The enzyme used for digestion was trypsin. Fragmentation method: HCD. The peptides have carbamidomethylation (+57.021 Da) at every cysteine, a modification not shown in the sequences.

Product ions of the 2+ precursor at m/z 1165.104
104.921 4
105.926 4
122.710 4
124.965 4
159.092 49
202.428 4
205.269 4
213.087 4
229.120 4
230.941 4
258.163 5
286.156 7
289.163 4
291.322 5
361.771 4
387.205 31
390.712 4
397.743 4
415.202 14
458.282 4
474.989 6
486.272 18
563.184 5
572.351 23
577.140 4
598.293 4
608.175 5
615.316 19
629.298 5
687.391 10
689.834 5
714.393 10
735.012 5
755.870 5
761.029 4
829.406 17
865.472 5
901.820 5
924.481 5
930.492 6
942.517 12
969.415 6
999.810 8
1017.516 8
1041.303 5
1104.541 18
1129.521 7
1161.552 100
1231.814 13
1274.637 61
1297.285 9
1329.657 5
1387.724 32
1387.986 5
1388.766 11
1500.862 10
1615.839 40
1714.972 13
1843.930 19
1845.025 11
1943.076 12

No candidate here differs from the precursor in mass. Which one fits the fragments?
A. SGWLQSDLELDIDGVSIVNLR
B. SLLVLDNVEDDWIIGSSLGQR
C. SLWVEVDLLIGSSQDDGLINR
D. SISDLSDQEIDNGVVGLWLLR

Candidate C: SLWVEVDLLIGSSQDDGLINR. Matched b and y ions: 0 for A, 0 for B, 15 for C and 0 for D.

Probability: 99%
Peaks accounted for: 1161.552 (y11), 1274.637 (y12), 159.092 (immonium W), 1615.839 (y15), 1387.724 (y13), 387.205 (b3), 572.351 (y5), 1843.930 (y17), 615.316 (b5), 486.272 (b4), 1104.541 (y10), 829.406 (b7), 415.202 (internal WVE), 687.391 (y6), 714.393 (b6), 1017.516 (y9), 286.156 (internal WV), 258.163 (internal WV-CO), 924.481 (b8-H2O), 629.298 (y12-NH3(2+)), 289.163 (y2), 229.120 (internal VE)